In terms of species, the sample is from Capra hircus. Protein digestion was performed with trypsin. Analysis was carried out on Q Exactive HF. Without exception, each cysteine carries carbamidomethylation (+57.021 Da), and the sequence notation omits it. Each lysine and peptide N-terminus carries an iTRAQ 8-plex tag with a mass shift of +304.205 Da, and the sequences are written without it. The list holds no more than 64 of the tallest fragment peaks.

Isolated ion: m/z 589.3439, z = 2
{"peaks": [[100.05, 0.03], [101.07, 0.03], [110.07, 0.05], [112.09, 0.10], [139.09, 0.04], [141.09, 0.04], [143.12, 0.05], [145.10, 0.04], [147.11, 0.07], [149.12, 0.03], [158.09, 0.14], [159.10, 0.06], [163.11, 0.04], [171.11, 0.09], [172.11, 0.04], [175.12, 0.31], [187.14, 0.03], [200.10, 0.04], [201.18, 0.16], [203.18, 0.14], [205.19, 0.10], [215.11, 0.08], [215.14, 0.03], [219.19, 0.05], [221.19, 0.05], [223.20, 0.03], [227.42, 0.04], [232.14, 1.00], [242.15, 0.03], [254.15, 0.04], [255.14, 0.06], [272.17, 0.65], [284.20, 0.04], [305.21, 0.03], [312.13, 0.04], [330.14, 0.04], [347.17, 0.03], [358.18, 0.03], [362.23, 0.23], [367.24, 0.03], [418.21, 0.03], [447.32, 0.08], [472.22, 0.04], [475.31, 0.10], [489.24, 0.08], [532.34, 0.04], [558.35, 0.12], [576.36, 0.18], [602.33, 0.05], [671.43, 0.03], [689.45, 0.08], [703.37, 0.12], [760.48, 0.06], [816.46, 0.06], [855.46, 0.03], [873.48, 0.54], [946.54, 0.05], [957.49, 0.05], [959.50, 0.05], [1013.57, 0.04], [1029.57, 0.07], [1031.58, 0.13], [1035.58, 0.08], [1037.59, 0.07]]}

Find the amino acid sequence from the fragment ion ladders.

Precursor m/z = 589.3439, charge = 2+, neutral mass = 1176.673 Da.

y series, C-terminal residue first, counted from water plus a proton (19.018):
y1 175.12: +156.10 = R
y2 232.14: +57.02 = G
y3 347.17: +115.03 = D
y4 418.21: +71.04 = A
y5 489.24: +71.03 = A
y6 602.33: +113.09 = L/I
y7 703.37: +101.04 = T
y8 816.46: +113.09 = L/I
Spacing between the final y ion and MH+: 361.22 = G with the terminal +304.21

We read the b series from the N-terminus, starting from a proton (1.007):
b1 362.23: +361.22 = G with the terminal +304.21
b2 475.31: +113.08 = L/I
b3 576.36: +101.05 = T
b4 689.45: +113.09 = L/I
b5 760.48: +71.03 = A
b? 946.54: +186.06 = possibly W, or A + D, or E + G (order not shown)
Mass difference, last b ion to MH+ minus H2O: 213.13 = possibly G + R, or N + V (order not shown)

Answer: the peptide is GLTIAADGR, with calculated mass 1176.677 Da. The masses do not tell L from I, so that choice is not read from the ladders.

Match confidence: very high
Annotated peaks: y2 (232.14), y1 (175.12), b1 (362.23), b3 (576.36), y1-NH3 (158.09), b3-H2O (558.35), y7 (703.37), b2 (475.31), R-NH3 immonium (112.09), y2-NH3 (215.11), a2 (447.32), y5 (489.24), b4 (689.45), b5 (760.48), y8 (816.46), y6 (602.33), b7 (946.54), y3-NH3 (330.14), y5-NH3 (472.22), y4 (418.21), tag ion (305.21), y3 (347.17), int. LT-CO (187.14), b4-H2O (671.43), int. LT (215.14)